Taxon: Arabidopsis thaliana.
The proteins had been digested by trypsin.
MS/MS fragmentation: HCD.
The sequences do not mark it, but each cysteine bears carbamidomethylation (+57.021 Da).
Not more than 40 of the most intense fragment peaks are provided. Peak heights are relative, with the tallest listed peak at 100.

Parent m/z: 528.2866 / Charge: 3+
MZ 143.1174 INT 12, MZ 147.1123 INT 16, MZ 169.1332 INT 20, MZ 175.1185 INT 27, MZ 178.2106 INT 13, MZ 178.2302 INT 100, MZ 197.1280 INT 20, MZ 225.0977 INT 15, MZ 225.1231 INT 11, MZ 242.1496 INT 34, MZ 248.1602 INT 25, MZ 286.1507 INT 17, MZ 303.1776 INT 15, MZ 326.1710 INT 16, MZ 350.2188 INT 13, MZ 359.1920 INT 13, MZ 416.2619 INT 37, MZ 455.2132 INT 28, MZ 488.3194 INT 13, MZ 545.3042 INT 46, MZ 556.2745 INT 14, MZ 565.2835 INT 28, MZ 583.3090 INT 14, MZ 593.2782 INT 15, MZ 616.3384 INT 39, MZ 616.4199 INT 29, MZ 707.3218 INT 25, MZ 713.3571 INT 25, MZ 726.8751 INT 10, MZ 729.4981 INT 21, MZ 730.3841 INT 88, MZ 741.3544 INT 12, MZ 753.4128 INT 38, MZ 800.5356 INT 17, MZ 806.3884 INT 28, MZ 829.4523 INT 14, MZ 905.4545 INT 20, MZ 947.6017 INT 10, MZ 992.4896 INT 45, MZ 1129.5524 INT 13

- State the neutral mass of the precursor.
  Result 1581.838 Da; calc: (m/z − 1.00728) × 3.

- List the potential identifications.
  1. IQLVHSVVNSEETK, 99%

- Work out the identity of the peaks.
  - 147.1123: y1
- 225.1231: b2-NH3
- 242.1496: b2
- 248.1602: y2
- 350.2188: internal LVH
- 359.1920: y3-H2O
- 556.2745: y10-H2O^2
- 565.2835: y10^2
- 593.2782: y5
- 707.3218: y6
- 726.8751: y13-NH3^2
- 806.3884: y7
- 905.4545: y8
- 992.4896: y9
- 1129.5524: y10